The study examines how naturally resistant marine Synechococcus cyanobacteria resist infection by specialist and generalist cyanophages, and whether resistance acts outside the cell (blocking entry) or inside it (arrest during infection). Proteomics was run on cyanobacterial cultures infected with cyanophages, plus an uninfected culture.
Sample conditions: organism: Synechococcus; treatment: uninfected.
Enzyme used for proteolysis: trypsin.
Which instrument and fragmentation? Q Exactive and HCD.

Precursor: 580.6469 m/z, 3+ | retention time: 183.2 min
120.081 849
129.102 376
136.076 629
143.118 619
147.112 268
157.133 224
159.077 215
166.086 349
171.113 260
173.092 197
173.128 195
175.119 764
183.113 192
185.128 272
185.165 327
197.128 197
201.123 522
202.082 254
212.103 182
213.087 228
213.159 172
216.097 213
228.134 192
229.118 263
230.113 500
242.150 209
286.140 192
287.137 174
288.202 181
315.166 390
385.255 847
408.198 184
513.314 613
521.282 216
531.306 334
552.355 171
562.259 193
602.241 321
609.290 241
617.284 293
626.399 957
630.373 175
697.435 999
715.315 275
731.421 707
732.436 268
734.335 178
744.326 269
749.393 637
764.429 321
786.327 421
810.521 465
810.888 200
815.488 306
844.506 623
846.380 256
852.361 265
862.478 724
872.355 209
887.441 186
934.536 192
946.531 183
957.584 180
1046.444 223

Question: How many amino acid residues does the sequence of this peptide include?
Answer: Residue count: 15.

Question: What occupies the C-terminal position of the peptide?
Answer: Arginine, i.e. R.

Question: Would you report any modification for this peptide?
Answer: Negative.

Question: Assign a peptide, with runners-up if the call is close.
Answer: DTQQELSQLALQPLR
Probability correct: 0.99

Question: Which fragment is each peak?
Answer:
175.119 y1
288.202 y2
385.255 y3
513.314 y4
602.241 b5
626.399 y5
697.435 y6
810.521 y7

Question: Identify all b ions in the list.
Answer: b5.

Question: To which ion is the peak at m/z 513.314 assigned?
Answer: Assignment for m/z 513.314: y4, i.e. the last 4 residues (QPLR), charge 1+.